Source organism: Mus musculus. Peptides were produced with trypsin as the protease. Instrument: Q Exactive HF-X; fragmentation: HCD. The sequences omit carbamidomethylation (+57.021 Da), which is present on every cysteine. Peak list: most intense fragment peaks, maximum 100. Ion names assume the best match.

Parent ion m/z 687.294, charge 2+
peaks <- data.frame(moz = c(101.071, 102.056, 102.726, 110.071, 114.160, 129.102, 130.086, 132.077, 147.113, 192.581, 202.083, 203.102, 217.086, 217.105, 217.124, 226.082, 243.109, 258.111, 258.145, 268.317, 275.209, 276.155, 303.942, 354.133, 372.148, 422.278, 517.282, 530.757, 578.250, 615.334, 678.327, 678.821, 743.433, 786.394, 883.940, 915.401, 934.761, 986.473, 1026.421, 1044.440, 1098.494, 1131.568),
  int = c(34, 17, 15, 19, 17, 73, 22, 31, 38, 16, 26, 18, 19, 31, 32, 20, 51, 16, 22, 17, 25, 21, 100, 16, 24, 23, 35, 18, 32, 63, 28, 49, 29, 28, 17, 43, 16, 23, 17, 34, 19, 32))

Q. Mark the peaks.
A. 147.113 (y1 +K), 275.209 (y2 +K), 422.278 (y3 +F), 915.401 (y7), 1044.440 (y8 +E), 202.083 (b2 +SN), 129.102 (y1-H2O), 130.086 (y1-NH3), 1026.421 (y8-H2O), 578.250 (y9-NH3²⁺), 101.071 (immonium Q), 102.056 (immonium E)

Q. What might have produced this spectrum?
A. SNQESDCMFKK
Confidence: 99%

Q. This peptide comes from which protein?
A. Glycerol-3-phosphate phosphatase (Pgp, Q8CHP8), residues 291 to 301.

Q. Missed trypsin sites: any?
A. Count: 1. Location: after K10.